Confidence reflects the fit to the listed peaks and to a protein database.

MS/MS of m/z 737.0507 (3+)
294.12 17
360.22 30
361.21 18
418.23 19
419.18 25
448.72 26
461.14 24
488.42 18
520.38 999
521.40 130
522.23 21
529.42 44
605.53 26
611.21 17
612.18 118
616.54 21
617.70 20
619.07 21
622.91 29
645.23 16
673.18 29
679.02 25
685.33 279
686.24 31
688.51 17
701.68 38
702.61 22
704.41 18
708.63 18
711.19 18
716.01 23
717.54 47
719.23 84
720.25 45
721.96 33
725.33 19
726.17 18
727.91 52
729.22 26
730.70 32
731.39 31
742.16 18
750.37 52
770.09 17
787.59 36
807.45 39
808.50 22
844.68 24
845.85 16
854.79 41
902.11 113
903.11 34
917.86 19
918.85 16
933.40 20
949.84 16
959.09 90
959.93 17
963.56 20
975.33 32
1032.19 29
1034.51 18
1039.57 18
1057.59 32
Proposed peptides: {"VGHLDDLPGALSNLSDLHAHK": "99%"}
Modifications: none
Elemental formula: C96H153N29O31
Error: +0.7 ppm
Backbone bonds with an ion: 8 of 20
Peptide ends: one end was not made by the enzyme
Fragment matches:
294.12 17 ?
360.22 30 ?
361.21 18 ?
418.23 19 ?
419.18 25 ?
448.72 26 ?
461.14 24 ?
488.42 18 ?
520.38 999 ?
521.40 130 ?
522.23 21 ?
529.42 44 ?
605.53 26 ?
611.21 17 ?
612.18 118 ?
616.54 21 ?
617.70 20 ?
619.07 21 ?
622.91 29 ?
645.23 16 ?
673.18 29 ?
679.02 25 ?
685.33 279 y19^3
686.24 31 ?
688.51 17 ?
701.68 38 ?
702.61 22 ?
704.41 18 ?
708.63 18 ?
711.19 18 ?
716.01 23 ?
717.54 47 ?
719.23 84 ?
720.25 45 ?
721.96 33 ?
725.33 19 ?
726.17 18 ?
727.91 52 ?
729.22 26 ?
730.70 32 ?
731.39 31 ?
742.16 18 ?
750.37 52 b7
770.09 17 ?
787.59 36 ?
807.45 39 y7
808.50 22 y7 iso1
844.68 24 y16^2
845.85 16 ?
854.79 41 ?
902.11 113 y17^2
903.11 34 ?
917.86 19 ?
918.85 16 ?
933.40 20 ?
949.84 16 ?
959.09 90 ?
959.93 17 ?
963.56 20 b19^2
975.33 32 b10
1032.19 29 b20^2
1034.51 18 ?
1039.57 18 ?
1057.59 32 ?

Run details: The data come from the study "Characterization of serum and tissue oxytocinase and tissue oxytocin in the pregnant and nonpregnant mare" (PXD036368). The sample was prepared from Equus caballus. Proteins were proteolysed with trypsin. The peptides were measured on Orbitrap Fusion. Low-resolution MS/MS; allow 0.5 m/z on fragment masses.